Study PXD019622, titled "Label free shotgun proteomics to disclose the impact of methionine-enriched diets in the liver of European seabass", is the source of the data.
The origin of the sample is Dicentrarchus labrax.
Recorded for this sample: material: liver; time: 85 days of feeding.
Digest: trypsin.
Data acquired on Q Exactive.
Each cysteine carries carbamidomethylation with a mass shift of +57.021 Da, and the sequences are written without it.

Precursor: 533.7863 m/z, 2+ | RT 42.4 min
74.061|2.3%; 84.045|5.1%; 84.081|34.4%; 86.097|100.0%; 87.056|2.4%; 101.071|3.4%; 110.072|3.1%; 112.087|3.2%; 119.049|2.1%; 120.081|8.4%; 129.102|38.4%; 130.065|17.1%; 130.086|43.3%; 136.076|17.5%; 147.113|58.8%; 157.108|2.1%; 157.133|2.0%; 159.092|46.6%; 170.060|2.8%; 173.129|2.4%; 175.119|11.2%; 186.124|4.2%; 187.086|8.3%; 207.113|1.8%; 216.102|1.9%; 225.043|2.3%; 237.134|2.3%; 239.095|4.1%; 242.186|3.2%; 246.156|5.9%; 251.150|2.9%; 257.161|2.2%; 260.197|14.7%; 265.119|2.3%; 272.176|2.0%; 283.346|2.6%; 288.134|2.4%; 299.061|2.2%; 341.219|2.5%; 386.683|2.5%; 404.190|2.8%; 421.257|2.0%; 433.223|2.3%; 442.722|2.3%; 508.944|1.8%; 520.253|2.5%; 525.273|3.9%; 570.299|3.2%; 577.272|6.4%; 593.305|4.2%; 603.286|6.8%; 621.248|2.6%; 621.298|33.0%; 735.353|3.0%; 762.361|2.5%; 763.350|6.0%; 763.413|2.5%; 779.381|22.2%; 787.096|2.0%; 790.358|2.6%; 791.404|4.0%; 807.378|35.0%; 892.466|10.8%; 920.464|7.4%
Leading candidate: RFESTWIK
Posterior probability: 0.99
PTMs: none
Protein match: Direct IAP-binding protein with low pI (LOC127362293, A0A8P4G9I4)
Species: Dicentrarchus labrax
Precursor neutral mass: 1065.558 Da
Peak identities: 74.061 = imm(T), 84.045 = imm(E-H2O), 84.081 = imm(K-NH3), 86.097 = imm(L/I), 112.087 = imm(R-NH3), 120.081 = imm(F), 129.102 = y1-H2O, 130.086 = y1-NH3, 147.113 = y1, 159.092 = imm(W), 242.186 = y2-H2O, 260.197 = y2, 288.134 = TW internal, 404.190 = b6^2, 433.223 = b3, 520.253 = b4, 525.273 = precursor-NH3^2, 593.305 = a5, 603.286 = b5-H2O, 621.298 = b5, 779.381 = a6, 790.358 = b6-NH3, 807.378 = b6, 892.466 = a7, 920.464 = b7